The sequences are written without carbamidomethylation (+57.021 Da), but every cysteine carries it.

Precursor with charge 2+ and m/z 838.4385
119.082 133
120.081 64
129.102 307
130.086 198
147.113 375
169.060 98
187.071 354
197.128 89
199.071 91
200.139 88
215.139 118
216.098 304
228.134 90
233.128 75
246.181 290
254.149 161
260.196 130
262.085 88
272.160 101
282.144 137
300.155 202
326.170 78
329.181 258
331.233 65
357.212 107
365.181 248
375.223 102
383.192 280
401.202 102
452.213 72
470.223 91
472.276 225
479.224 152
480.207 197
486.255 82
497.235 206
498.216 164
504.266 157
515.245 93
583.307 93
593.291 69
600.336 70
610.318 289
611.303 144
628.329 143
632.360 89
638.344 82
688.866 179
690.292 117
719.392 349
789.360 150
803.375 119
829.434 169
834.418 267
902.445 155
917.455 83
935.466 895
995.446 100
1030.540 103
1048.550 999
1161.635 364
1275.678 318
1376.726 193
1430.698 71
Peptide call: EGLTNLLTDSKEEVK
P(correct): 0.99
Error: -3.1 ppm
Share of listed intensity explained: 77%
From protein: non-specific protein-tyrosine kinase (Cthe_1363, A3DF66)
Location: 330-344
Precursor neutral mass: 1674.862 Da
Residues the ladder does not order: E1-G2
Fragment annotation:
- y_1, 147.113
- y_2, 246.181
- y_3, 375.223
- y_4, 504.266
- y_5, 632.360
- y_6, 719.392
- y_7, 834.418
- y_8, 935.466
- y_9, 1048.550
- y_10, 1161.635
- y_11, 1275.678
- y_11++, 638.344
- y_12, 1376.726
- y_12++, 688.866
- b_2, 187.071
- b_3, 300.155
- b_4, 401.202
- b_5, 515.245
- b_6, 628.329
- b_13, 1430.698
- y_1-H2O, 129.102
- y_1-NH3, 130.086
- y_3-H2O, 357.212
- y_4-H2O, 486.255
- y_8-H2O, 917.455
- y_9-H2O, 1030.540
- b_2-H2O, 169.060
- b_3-H2O, 282.144
- b_4-H2O, 383.192
- b_5-H2O, 497.235
- b_5-NH3, 498.216
- b_6-H2O, 610.318
- b_6-NH3, 611.303
- a_3, 272.160
- a_6, 600.336
- prec-H2O++, 829.434
- LT-H2O internal, 197.128
- NL-CO internal, 200.139
- LT internal, 215.139
- TN internal, 216.098
- NL internal, 228.134
- LTN internal, 329.181

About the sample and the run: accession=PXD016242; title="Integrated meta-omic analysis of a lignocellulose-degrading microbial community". Recorded for this sample: organism: SEM1b microbial consortium (Ruminiclostridium thermocellum, Coprothermobacter proteolyticus, Methanothermobacter thermautotrophicus and others); material: cells from culture; medium: spruce cellulose medium; time: 18 h. Protein cleavage by trypsin. The mass spectrometer used was Q Exactive, with HCD as the fragmentation method.